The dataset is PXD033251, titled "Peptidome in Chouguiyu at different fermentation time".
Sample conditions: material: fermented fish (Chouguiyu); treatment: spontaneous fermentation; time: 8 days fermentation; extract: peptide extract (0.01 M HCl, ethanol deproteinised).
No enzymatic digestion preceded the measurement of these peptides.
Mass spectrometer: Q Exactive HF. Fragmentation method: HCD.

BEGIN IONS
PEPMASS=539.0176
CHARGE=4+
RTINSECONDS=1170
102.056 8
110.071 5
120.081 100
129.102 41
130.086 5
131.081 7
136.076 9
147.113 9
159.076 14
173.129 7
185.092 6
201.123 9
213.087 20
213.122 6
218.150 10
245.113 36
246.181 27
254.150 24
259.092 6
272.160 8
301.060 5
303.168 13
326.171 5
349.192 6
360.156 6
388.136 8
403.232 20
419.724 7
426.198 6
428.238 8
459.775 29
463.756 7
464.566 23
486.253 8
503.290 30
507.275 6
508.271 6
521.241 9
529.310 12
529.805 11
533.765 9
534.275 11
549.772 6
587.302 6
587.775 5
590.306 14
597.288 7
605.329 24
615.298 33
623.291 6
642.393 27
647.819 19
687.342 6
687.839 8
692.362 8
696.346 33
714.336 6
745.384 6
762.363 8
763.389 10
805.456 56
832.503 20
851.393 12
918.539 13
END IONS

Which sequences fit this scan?
KVEEEFPDLSKHNNHMAK
Estimated confidence: 99%

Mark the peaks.
147.11: y1+, 218.15: y2+, 349.19: y3+, 714.34: y6+, 851.39: y7+, 426.20: y7++, 533.77: y9++, 590.31: y10++, 647.82: y11++, 696.35: y12++, 464.57: y12+++, 486.25: b4+, 615.30: b5+, 762.36: b6+, 129.10: y1-H2O+, 130.09: y1-NH3+, 201.12: y2-NH3+, 687.34: y12-H2O++, 687.84: y12-NH3++, 597.29: b5-H2O+, 587.30: a5+, 326.17: int PDL, 360.16: int FPD, 388.14: int EEE, 102.06: E immonium, 110.07: H immonium, 120.08: F immonium

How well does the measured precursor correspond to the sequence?
Since the calculated m/z is 539.0166, the error works out to +1.9 ppm.